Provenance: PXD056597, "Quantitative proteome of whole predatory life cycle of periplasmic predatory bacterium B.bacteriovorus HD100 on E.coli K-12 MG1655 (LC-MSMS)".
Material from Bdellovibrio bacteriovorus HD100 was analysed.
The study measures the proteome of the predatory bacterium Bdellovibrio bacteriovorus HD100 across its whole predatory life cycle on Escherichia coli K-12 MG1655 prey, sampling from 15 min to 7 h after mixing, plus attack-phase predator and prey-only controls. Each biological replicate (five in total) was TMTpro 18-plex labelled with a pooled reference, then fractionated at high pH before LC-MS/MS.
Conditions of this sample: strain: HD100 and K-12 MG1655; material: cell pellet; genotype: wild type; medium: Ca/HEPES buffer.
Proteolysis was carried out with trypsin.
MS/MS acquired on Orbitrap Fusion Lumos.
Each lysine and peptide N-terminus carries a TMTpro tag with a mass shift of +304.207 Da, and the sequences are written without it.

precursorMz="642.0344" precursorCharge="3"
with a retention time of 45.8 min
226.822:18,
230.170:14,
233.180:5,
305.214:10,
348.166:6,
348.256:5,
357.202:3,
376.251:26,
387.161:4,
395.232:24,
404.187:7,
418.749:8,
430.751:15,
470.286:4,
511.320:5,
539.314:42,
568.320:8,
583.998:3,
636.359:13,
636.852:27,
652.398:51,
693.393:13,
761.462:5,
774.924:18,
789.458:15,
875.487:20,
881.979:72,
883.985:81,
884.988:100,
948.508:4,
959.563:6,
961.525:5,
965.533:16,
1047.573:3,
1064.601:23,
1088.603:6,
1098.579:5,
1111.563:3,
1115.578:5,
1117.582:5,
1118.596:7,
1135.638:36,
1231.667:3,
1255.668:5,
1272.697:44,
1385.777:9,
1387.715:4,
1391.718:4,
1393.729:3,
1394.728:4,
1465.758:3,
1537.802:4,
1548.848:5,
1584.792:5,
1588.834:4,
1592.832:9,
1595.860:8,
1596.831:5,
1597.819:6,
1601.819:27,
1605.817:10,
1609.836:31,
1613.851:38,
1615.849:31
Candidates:
#1 AYIHAVEKNDR: 0.99
Monoisotopic mass: 1923.0823 Da; Measured neutral mass: 1923.081 Da
Peak labels: tag ion (305.214), a1 (348.256), b1 (376.251), y3-NH3 (387.161), b4^2+ (395.232), y3 (404.187), y4^2+ (418.749), b5^2+ (430.751), a2 (511.320), b2 (539.314), y7^2+ (568.320), prec-NH3^3+ (636.359), y8^2+ (636.852), b3 (652.398), y9^2+ (693.393), a4 (761.462), y10^2+ (774.924), b4 (789.458), b10^2+ (875.487), y5-NH3 (948.508), b6 (959.563), y5 (965.533), y6-NH3 (1047.573), y6 (1064.601), b7 (1088.603), y7 (1135.638), y8-NH3 (1255.668), y8 (1272.697), y9 (1385.777), y10 (1548.848)